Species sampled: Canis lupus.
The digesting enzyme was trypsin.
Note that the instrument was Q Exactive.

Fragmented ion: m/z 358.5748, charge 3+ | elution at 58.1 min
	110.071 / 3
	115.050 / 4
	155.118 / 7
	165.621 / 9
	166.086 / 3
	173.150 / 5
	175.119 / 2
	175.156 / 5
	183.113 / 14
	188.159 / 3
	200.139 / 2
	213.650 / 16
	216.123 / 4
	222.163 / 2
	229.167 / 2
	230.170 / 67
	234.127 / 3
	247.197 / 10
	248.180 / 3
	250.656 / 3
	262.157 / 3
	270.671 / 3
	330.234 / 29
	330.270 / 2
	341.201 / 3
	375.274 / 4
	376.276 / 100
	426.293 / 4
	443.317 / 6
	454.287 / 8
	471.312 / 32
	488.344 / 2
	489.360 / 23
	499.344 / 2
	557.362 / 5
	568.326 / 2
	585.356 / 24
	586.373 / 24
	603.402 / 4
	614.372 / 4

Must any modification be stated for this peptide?
Yes, the peptide bears a TMT 6/10/11-plex tag on the N-terminus and a TMT 6/10/11-plex tag on K7.

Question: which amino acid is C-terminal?
K, that is, lysine.

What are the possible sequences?
[+229.1629]-AGLGGLK[+229.1629]
Confidence in the match: 0.85
Other contenders: none found

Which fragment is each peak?
115.050 [internal-GG], 230.170 [intact tag], 330.234 [a2], 376.276 [y1], 443.317 [a3], 471.312 [b3], 489.360 [y2], 557.362 [a5], 585.356 [b5], 586.373 [y4-NH3], 603.402 [y4]